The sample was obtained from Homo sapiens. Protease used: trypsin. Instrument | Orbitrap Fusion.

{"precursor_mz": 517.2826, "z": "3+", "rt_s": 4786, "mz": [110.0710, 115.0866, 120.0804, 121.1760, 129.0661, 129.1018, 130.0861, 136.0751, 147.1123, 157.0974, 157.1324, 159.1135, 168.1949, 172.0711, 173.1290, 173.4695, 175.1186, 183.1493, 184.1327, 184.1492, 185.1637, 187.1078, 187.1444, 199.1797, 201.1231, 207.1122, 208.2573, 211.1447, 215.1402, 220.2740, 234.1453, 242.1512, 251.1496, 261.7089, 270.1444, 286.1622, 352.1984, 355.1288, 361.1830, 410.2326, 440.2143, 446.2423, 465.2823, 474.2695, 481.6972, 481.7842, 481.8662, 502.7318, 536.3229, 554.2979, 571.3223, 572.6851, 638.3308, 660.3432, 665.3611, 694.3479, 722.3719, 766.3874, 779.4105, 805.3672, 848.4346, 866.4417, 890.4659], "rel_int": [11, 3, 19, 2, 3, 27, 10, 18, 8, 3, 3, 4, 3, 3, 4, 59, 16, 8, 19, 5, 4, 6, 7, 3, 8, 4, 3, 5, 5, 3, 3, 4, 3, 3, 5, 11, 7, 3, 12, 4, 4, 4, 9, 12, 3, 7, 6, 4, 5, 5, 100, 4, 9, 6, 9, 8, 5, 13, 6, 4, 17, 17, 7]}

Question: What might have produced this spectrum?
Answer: TIHLAENSLPLGER - 99%

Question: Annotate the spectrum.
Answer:
  175.12 y1
  361.18 y3
  474.27 y4
  571.32 y5
  286.16 y5 2+
  215.14 b2
  352.20 b3
  465.28 b4
  536.32 b5
  665.36 b6
  779.41 b7
  866.44 b8
  554.30 y5-NH3
  848.43 b8-H2O
  187.14 a2
  173.13 internal SL-CO
  183.15 internal LP-CO
  201.12 internal SL
  211.14 internal LP
  251.15 internal IH
  110.07 H immonium

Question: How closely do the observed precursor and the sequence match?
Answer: The calculated m/z equals 517.2826; accordingly, the error equals 0.0 ppm.

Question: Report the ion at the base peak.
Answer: The identity of the m/z 571.3223 peak is y5: the last 5 residues (PLGER), charge 1+.